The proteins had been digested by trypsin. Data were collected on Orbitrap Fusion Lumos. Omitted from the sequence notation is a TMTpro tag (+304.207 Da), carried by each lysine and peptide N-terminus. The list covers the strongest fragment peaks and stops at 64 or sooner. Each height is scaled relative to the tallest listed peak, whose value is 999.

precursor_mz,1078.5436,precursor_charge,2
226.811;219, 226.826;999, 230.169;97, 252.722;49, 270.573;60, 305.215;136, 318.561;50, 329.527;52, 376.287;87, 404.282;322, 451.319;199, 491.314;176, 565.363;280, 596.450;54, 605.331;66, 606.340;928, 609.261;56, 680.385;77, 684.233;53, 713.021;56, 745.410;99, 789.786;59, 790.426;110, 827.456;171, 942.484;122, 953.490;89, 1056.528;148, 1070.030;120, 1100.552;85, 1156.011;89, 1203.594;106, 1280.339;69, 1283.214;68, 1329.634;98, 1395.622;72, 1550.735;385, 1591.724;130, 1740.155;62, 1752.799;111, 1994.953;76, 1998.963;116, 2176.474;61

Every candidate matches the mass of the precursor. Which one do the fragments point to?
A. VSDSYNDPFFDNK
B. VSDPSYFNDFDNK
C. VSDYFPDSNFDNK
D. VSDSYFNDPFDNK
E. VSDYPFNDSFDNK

B: VSDPSYFNDFDNK.

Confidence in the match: 99%
Peak identities: b3 = 606.340; y10 = 1550.735; b1 = 404.282; y2 = 565.363; y1 = 451.319; b2 = 491.314; y4 = 827.456; y6 = 1056.528; tag ion = 305.215; b11 = 1591.724; y5 = 942.484; prec-NH3^2 = 1070.030; y12 = 1752.799; b5 = 790.426; y7 = 1203.594; b9 = 1329.634; b6 = 953.490; a1 = 376.287; b7 = 1100.552; y3 = 680.385; int(PSYFN) = 609.261